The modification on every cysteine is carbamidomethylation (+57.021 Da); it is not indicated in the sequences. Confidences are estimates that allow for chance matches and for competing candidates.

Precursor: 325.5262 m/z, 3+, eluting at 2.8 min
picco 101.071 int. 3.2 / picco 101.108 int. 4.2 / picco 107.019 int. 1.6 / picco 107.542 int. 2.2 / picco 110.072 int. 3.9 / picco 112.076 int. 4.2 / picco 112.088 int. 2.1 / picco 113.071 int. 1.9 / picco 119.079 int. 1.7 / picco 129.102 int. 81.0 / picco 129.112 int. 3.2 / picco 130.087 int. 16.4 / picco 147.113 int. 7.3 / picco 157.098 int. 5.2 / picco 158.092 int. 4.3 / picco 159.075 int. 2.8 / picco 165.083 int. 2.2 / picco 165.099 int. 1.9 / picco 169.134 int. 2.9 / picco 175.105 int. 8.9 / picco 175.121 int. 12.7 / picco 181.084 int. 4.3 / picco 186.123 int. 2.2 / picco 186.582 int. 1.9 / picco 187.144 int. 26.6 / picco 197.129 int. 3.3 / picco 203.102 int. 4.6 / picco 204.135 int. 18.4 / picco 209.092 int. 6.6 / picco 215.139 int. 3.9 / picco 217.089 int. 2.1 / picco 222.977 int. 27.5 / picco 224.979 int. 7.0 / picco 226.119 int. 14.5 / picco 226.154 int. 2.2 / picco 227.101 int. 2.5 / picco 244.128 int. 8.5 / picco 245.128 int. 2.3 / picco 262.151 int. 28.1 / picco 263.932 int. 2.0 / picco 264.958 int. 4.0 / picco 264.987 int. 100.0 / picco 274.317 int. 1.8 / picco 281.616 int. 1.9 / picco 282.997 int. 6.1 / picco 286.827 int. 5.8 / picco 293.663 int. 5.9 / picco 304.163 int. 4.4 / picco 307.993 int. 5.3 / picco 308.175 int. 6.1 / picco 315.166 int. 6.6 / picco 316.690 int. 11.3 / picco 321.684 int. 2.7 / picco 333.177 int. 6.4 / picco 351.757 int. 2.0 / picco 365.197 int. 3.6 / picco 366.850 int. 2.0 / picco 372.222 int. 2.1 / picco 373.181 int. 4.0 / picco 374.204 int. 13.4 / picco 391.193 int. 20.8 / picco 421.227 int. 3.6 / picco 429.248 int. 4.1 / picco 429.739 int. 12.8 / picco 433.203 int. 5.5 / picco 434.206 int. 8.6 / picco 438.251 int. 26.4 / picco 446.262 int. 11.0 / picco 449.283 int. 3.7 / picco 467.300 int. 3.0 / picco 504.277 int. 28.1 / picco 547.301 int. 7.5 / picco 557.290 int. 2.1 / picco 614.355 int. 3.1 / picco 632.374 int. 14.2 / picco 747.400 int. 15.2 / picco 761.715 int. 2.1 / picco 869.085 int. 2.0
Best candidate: VKDKLESR (confidence 0.99)
Mods: none
Molecular formula: C41H75N13O14
Precursor mass error: +1.2 ppm
Share of listed intensity explained: 32%
Bonds covered: 7 of 7
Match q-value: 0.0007
Source protein: Apolipoprotein Ea (apoea, A0A1S3M355)
Position in protein: 215-222
Organism: Salmo salar
Observed mass: 973.557 Da
Residues whose order the peaks leave open: none
Ions assigned: 101.11 (Imm-K), 112.09 (Imm-R-NH3), 129.11 (Imm-R), 158.09 (y1-NH3), 175.12 (y1), 244.13 (y4-NH3 2+), 245.13 (y2-NH3), 262.15 (y2), 308.18 (y5-NH3 2+), 316.69 (y5 2+), 365.20 (y6-H2O 2+), 372.22 (int KDK), 373.18 (y3-H2O), 374.20 (y6 2+), 391.19 (y3), 429.25 (y7-H2O 2+), 429.74 (y7-NH3 2+), 438.25 (y7 2+), 504.28 (y4), 632.37 (y5), 747.40 (y6)

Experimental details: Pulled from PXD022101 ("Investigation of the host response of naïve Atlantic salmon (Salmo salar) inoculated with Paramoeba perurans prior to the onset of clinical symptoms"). Species of origin: Salmo salar. The sample: material: blood serum. The sample was digested using trypsin. Run on Q Exactive, fragmented with HCD.